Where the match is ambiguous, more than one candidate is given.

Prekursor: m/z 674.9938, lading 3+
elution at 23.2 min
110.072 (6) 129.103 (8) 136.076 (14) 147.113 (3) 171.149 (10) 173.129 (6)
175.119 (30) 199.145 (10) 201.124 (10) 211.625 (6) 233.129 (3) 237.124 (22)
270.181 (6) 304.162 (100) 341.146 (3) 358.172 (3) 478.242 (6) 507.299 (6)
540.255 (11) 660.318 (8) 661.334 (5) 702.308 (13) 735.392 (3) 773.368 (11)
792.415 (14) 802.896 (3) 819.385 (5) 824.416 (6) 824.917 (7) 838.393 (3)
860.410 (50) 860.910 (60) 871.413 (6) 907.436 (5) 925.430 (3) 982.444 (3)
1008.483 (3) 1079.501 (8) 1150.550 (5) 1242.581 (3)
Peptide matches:
1) TYGRPEGQYLRPGEDER 0.90
PTMs: none
Monoisotopic mass: 2021.9555 Da
Precursor error: +2.0 ppm
Intensity explained: 67%
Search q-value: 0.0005
Protein match: Laminin subunit gamma-3 (LAMC3, Q9Y6N6)
Residues: 170-186
Precursor neutral mass: 2021.960 Da
Peaks accounted for: 136.076 imm Y | 175.119 y1 | 237.124 a2 | 304.162 y2 | 478.242 b4 | 660.318 y11²⁺ | 661.334 b11²⁺ | 702.308 y6 | 773.368 y13²⁺ | 802.896 b14²⁺ | 860.410 b15²⁺ | 860.910 b15²⁺ isotope | 871.413 b8-H2O

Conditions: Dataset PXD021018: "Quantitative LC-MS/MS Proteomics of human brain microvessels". Species sampled: Homo sapiens. Conditions of this sample: material: brain microvessels; extract: tryptic peptides (FASP). Proteins were subjected to digestion with trypsin. These are HCD spectra acquired on Q Exactive HF.